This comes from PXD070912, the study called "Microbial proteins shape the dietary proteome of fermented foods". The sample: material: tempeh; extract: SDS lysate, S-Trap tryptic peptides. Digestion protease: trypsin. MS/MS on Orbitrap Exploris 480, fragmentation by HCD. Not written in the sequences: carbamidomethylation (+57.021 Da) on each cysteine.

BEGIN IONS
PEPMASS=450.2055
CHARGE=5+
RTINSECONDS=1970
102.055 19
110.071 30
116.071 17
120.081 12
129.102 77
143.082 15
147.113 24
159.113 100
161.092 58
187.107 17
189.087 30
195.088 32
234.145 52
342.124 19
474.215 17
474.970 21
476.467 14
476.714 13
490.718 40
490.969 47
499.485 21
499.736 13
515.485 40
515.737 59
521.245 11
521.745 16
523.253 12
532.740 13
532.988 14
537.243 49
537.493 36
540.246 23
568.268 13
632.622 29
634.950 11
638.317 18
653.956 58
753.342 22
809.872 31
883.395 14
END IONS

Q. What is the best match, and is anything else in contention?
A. TSVGHM[+15.9949]PSTKEEGHDFQESK
Chance of being right: 0.95

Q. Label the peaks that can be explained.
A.
147.113,y1
234.145,y2
638.317,y5
753.342,y6
474.215,y8++
809.872,y14++
540.246,y14+++
883.395,y15++
634.950,y16+++
653.956,y17+++
189.087,b2
129.102,y1-H2O
161.092,a2
159.113,SV-CO internal
187.107,SV internal
195.088,GH internal
342.124,GHM[+15.9949] internal
102.055,imm. E
110.071,imm. H
120.081,imm. F

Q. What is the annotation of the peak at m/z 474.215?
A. m/z 474.215 is labelled y8++, which refers to the last 8 residues (GHDFQESK), charge 2+.

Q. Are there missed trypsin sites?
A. 1 in total, after K10.

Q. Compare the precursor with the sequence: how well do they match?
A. The theoretical value, m/z 450.2055, yields a relative error of +0.1 ppm.